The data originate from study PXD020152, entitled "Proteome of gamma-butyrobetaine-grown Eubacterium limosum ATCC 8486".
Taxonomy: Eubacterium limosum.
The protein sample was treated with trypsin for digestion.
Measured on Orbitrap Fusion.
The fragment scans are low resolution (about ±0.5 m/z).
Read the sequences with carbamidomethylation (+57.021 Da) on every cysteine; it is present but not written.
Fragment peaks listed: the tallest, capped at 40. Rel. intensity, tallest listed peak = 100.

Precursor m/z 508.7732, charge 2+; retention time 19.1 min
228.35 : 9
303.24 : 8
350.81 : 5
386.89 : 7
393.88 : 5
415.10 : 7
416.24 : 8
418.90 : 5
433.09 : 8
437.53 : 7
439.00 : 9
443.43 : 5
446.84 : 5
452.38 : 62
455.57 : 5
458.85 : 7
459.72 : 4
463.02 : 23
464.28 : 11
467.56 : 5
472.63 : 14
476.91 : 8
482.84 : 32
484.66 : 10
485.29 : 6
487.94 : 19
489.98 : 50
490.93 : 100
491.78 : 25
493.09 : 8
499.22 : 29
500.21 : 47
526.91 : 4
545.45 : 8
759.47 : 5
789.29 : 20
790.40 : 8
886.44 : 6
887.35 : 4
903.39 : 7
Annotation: 228.35 b2, 303.24 y2, 416.24 y3, 452.38 y7++, 500.21 prec-H2O++, 545.45 y4, 789.29 y6, 790.40 y6 M+1, 886.44 y7-NH3, 887.35 y7-NH3 M+1, 903.39 y7
Call: INDEEIKR
ID confidence: 99%
Theoretical neutral mass: 1015.5298 Da
Precursor error: +2.0 ppm
Bond coverage: 5 of 7
Precursor neutral mass: 1015.532 Da